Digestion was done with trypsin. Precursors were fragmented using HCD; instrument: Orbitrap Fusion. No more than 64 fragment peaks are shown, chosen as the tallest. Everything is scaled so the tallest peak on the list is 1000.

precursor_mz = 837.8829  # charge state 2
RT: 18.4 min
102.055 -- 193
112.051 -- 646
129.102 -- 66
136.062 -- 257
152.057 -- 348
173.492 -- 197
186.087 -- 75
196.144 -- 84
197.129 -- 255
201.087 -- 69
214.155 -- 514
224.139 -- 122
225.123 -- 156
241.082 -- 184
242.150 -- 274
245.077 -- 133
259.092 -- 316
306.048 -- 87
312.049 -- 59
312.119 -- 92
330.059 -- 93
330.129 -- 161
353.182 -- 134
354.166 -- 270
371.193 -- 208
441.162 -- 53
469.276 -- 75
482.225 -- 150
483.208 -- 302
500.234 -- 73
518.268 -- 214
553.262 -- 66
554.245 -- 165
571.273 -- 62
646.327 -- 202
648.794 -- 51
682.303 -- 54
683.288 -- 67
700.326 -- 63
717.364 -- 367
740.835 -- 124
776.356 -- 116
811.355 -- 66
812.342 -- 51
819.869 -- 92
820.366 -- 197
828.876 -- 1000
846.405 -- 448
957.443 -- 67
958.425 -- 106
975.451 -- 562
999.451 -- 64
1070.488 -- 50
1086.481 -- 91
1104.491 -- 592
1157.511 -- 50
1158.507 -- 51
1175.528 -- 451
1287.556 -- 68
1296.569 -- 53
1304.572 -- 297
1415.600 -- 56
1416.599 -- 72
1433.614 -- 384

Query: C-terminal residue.
Serine (S).

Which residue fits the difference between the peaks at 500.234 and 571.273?
Here the gap is 71.039, a match for alanine (A) with its residue mass of 71.037.

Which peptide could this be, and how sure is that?
1. QLEEAEEEAQRANAS (confident)

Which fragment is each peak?
imm(E)	102.055
int AN	186.087
int EA	201.087
a2	214.155
b2-H2O	224.139
b2-NH3	225.123
int EE-H2O	241.082
b2	242.150
int EE	259.092
int EEA-H2O	312.119
int EEA	330.129
b3-H2O	353.182
b3-NH3	354.166
b3	371.193
b4-H2O	482.225
b4-NH3	483.208
b4	500.234
y5	518.268
b5-H2O	553.262
b5-NH3	554.245
b5	571.273
y6	646.327
b11-NH3(2+)	648.794
b6-H2O	682.303
b6-NH3	683.288
y7	717.364
b13-H2O(2+)	740.835
b14-H2O(2+)	776.356
b7-H2O	811.355
precursor-H2O(2+)	828.876
y8	846.405
y9-H2O	957.443
y9-NH3	958.425
y9	975.451
y10-H2O	1086.481
y10	1104.491
y11-NH3	1158.507
y11	1175.528
y12-NH3	1287.556
b11-NH3	1296.569
y12	1304.572
y13-H2O	1415.600
y13-NH3	1416.599
y13	1433.614

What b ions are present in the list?
b2, b3, b4 and b5.